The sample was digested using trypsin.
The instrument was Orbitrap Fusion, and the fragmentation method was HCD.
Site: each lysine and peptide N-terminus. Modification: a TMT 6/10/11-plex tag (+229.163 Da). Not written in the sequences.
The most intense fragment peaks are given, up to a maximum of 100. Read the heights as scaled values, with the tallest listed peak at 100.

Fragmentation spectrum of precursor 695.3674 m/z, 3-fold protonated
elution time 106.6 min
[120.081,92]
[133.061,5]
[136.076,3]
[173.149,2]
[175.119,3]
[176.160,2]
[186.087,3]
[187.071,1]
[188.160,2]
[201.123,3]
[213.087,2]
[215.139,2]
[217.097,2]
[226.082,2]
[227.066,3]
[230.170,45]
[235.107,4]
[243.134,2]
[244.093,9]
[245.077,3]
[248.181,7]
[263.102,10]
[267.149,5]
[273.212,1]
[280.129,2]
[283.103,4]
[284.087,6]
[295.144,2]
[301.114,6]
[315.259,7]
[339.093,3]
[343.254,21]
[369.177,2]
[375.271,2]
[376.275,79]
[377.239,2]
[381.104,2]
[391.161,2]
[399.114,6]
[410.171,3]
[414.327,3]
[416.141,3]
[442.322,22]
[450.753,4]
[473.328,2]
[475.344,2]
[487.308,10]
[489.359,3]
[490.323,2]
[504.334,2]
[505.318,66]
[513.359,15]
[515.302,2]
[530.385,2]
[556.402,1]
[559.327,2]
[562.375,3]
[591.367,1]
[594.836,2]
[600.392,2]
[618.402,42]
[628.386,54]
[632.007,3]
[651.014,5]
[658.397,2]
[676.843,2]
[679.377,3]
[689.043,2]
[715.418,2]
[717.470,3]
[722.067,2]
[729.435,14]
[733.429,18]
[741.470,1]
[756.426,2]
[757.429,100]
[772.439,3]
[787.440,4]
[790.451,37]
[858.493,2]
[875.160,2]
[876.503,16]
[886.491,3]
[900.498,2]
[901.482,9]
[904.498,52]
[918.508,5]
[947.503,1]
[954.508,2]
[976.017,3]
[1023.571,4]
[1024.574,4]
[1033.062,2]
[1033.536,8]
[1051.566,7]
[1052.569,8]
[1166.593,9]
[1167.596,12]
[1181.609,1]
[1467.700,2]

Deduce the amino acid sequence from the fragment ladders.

Precursor at m/z 695.3674 and 3+, hence neutral mass 2083.080 Da.

Stepping through the y ions from the C-terminus, beginning from water plus a proton (19.018):
y1 376.275: +357.257 = K(+229.16)
y2 505.318: +129.043 = E
y3 618.402: +113.084 = L/I
y4 733.429: +115.027 = D
y5 790.451: +57.022 = G
y6 918.508: +128.057 = Q
y7 1033.536: +115.028 = D
From the last y ion to the intact peptide (MH+): 1050.55 = residues not identified by this step

b series read N-terminus first; origin at a proton (1.007):
b1 343.254: +342.247 = L/I with the terminal +229.16
b2 442.322: +99.068 = V
b3 513.359: +71.037 = A
b4 628.386: +115.027 = D
b5 757.429: +129.043 = E
b6 904.498: +147.069 = F
b7 1051.566: +147.068 = F
b8 1166.593: +115.027 = D

The peptide in the match is LVADEFFDQGDLEK, at 2083.088 Da by calculation. Note that the steps do not separate L from I.

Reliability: very strong
Ion assignments:
Imm-F 120.081
internal-QG 186.087
internal-AD 187.071
internal-LE-CO 215.139
internal-DE-H2O 227.066
cleaved tag 230.170
internal-FD-CO 235.107
internal-LE 243.134
internal-DQ 244.093
internal-DE 245.077
internal-FD 263.102
internal-FF-CO 267.149
internal-FF 295.144
internal-DQG 301.114
a1 315.259
b1 343.254
y1 376.275
internal-FDQ 391.161
internal-FFD 410.171
a2 414.327
internal-DQGD 416.141
b2 442.322
y6-H2O(2+) 450.753
y2-H2O 487.308
y2 505.318
b3 513.359
y3-H2O 600.392
y3 618.402
b4 628.386
y4-H2O 715.418
a5 729.435
y4 733.429
b5 757.429
y5-H2O 772.439
y5 790.451
a6 876.503
b6-H2O 886.491
y6-H2O 900.498
y6-NH3 901.482
b6 904.498
y6 918.508
a7 1023.571
a7 iso1 1024.574
y7 1033.536
b7 1051.566
b7 iso1 1052.569
b8 1166.593
b8 iso1 1167.596